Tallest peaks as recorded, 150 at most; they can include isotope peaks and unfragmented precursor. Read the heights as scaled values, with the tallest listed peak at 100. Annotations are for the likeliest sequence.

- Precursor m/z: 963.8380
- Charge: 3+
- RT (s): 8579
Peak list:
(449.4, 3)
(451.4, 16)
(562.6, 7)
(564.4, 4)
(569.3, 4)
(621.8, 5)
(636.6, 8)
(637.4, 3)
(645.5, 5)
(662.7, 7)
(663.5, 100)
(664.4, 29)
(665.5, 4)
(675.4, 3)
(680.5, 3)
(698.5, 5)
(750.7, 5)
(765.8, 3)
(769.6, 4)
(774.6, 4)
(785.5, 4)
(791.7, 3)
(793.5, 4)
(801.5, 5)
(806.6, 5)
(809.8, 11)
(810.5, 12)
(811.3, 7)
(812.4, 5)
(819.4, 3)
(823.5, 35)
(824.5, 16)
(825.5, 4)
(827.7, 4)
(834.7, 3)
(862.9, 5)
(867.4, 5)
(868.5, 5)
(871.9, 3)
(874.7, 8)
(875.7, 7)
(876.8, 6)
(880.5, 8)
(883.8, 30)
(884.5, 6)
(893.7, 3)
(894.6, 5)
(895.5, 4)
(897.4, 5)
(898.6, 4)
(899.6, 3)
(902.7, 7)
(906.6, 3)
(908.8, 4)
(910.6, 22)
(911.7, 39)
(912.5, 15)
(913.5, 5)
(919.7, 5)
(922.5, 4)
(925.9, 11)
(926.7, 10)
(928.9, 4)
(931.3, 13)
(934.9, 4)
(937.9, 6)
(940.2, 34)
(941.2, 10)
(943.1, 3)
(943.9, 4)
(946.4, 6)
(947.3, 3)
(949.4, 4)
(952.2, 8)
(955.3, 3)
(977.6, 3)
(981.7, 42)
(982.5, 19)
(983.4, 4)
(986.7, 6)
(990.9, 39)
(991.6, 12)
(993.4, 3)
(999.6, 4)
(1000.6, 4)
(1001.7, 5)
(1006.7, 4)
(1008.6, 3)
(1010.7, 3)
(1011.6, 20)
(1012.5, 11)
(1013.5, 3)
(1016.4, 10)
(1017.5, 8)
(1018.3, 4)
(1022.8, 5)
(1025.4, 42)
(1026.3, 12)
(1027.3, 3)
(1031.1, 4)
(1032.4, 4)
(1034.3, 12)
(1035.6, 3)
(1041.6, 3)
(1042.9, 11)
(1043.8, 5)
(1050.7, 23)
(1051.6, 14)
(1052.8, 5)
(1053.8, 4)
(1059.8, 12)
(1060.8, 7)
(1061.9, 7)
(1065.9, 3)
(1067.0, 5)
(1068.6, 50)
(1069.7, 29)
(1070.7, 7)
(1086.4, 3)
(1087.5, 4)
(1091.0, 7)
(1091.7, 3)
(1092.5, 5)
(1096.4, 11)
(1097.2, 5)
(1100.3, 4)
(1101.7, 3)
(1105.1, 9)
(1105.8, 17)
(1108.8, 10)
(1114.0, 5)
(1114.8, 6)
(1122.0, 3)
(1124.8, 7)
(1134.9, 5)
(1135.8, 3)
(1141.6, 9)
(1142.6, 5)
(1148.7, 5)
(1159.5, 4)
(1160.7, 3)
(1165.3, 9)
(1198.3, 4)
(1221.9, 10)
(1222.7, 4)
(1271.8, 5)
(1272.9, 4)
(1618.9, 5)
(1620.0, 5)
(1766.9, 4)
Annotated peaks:
  451.4 y1
  663.5 y3
  823.5 y4
  910.6 y5
  1011.6 y6
  1124.8 y7
  1271.8 y8
  911.7 y14^2
  1105.8 y18^2
  680.5 b3
  880.5 b5
  1068.6 b7
  1618.9 b13
  883.8 b14^2
  940.2 b15^2
  990.9 b16^2
  1034.3 b17^2
  645.5 y3-18
  1050.7 b7-18
  874.7 b14-18^2
  931.3 b15-18^2
  1025.4 b17-18^2
  1105.1 b18-18^2
  981.7 b16-18^2 or b6
  664.4 y3 13C
  824.5 y4 13C
  1012.5 y6 13C
  1051.6 b7-18 13C
  1069.7 b7 13C
  1272.9 y8 13C
  1620.0 b13 13C
Best candidate: [+304.2071]-VFEEATSPGPDLAFLTSC[+57.0215]PDK[+304.2071] (confidence 99%)
Error: +5.5 ppm; Backbone bonds with an ion: 10 of 20; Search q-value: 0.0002; Taxon: Homo sapiens; Observed mass: 2888.492 Da; Order not fixed by the main ion series: V1-E3, E4-A5, T6-S7, P8-A13, P19-D20

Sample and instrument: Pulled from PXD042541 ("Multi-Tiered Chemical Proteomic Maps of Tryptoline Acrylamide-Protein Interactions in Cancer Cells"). organism=Homo sapiens. The sample was digested using trypsin. MS/MS fragmentation: CID. Fragment masses are of low resolution, good to about 0.5 m/z.